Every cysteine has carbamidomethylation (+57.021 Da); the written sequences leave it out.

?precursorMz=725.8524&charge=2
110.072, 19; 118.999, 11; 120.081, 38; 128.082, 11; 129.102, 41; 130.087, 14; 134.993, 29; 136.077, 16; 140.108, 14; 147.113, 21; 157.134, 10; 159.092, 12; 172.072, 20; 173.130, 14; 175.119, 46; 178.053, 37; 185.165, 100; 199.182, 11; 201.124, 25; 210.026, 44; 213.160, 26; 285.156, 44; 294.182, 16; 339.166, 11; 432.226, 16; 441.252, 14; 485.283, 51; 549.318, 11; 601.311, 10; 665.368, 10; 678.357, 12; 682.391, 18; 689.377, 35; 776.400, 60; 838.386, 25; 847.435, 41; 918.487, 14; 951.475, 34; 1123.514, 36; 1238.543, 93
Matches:
#1 VIDGDLCENFLR [99%]
Molecular formula: C62H99N17O21S | Mass error: -1.4 ppm | Explained intensity: 38% | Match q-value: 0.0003 | From protein: Pre-mRNA-splicing factor RSE1 (RSE1, Q04693) | Position in protein: 1317-1328 | Protein's organism: Saccharomyces cerevisiae | Order taken from the database: V1-I2, G4-D5, N9-L11
Matched peaks:
ion	m/z
y1	175.119
y4	549.318
y5	678.357
y6	838.386
y7	951.475
y9	1123.514
y10	1238.543
b2	213.160
a2	185.165
Imm-F	120.081

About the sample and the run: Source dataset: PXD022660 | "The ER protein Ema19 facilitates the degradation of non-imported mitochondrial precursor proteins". Species in the dataset: Chlamydomonas reinhardtii and Saccharomyces cerevisiae. Yeast grown in full glucose medium, glass-bead lysis, GFP-Trap pull-down, on-bead trypsin digest, C18 stage tips; 30 cm C18 column, 90 min gradient, Q Exactive HF, data-dependent top15 HCD. Sample conditions: material: cell lysate; medium: full medium with 2% glucose; extract: GFP-Trap co-immunoprecipitation, on-bead tryptic digest. Proteins were subjected to digestion with trypsin. Instrument = Q Exactive HF. These are deconvoluted peaks, so an ion of higher charge, the precursor included, can appear at its 1+ m/z.